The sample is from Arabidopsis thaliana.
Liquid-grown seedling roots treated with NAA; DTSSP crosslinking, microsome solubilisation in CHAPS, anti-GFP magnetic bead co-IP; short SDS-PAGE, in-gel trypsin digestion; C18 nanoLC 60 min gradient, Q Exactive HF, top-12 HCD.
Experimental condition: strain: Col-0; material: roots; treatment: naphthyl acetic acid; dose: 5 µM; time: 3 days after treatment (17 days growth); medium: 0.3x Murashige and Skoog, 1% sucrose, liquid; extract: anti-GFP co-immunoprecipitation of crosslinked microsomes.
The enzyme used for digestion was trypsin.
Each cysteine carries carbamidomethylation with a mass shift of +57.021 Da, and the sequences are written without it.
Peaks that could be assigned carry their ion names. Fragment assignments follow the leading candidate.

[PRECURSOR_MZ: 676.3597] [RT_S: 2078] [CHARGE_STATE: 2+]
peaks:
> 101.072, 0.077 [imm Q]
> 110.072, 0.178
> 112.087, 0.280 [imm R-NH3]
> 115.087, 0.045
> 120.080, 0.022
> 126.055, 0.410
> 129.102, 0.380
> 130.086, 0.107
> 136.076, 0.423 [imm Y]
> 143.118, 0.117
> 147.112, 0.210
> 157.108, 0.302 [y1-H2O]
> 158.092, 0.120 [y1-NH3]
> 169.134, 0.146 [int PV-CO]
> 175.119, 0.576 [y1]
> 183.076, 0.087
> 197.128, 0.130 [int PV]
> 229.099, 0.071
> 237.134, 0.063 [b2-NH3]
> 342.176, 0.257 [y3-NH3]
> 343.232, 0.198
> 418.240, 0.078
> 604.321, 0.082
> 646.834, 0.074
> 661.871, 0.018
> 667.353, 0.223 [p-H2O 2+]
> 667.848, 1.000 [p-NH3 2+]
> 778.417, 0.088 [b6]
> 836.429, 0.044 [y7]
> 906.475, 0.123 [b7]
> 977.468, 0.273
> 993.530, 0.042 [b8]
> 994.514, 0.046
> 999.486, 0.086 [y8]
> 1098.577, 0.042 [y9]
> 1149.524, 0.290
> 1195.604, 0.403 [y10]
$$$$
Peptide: RPVYYVQSPSR
Estimated confidence: 99%
Other possibilities: none
Elemental formula: C61H94N18O17
Monoisotopic mass: 1350.7044 Da
Error: +0.3 ppm
Backbone bonds with an ion: 8 of 10
Precursor neutral mass: 1350.705 Da